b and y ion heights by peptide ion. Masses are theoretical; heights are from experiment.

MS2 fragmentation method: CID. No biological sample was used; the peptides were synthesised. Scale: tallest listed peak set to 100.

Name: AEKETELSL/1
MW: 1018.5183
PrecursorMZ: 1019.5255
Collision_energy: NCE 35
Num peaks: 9
329.182 1 b3
458.225 12 b4
559.272 9 b5
688.315 51 b6
691.351 2 y6
801.399 100 b7
819.446 24 y7
888.431 69 b8
948.488 2 y8

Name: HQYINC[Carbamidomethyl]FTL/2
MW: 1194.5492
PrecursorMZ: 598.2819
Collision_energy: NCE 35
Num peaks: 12
233.150 11 y2
380.218 4 y3
408.677 2 b6(2+)
482.211 5 b7(2+)
532.735 100 b8(2+)
540.249 5 y4
542.272 14 b4
654.292 9 y5
656.315 6 b5
816.346 7 b6
963.414 20 b7
1064.462 4 b8

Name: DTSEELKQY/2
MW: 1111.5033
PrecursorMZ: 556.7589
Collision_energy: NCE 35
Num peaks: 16
182.081 34 y1
217.082 14 b2
310.140 29 y2
402.193 2 b7(2+)
433.157 8 b4
438.235 47 y3
448.722 16 y7(2+)
466.222 28 b8(2+)
499.245 9 y8(2+)
562.199 4 b5
675.283 58 b6
680.361 23 y5
803.378 37 b7
809.404 10 y6
896.436 30 y7
931.437 100 b8

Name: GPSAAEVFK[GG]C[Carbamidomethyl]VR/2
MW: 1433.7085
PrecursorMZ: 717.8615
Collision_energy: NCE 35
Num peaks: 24
242.114 2 b3
274.187 5 y2
313.151 4 b4
384.188 9 b5
434.218 48 y3
461.750 2 y6(2+)
513.230 11 b6
526.271 4 y7(2+)
561.790 4 y8(2+)
597.308 11 y9(2+)
612.299 21 b7
640.824 9 y10(2+)
676.356 48 y4
689.351 10 y11(2+)
759.367 13 b8
823.424 100 y5
922.493 51 y6
1001.505 33 b9
1051.535 45 y7
1122.572 27 y8
1161.536 5 b10
1193.609 5 y9
1260.604 23 b11
1280.642 4 y10

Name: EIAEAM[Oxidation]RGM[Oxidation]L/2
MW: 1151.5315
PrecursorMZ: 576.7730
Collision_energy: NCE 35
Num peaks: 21
243.134 6 b2
279.137 5 y2
314.171 3 b3
336.159 5 y3
355.670 4 y6(2+)
409.197 2 b7(2+)
420.191 17 y7(2+)
437.708 9 b8(2+)
443.214 6 b4
455.710 35 y8(2+)
492.260 14 y4
511.226 100 b9(2+)
512.252 21 y9(2+)
514.251 8 b5
639.295 17 y5
661.286 3 b6
710.332 36 y6
817.387 7 b7
839.375 16 y7
874.409 5 b8
910.412 22 y8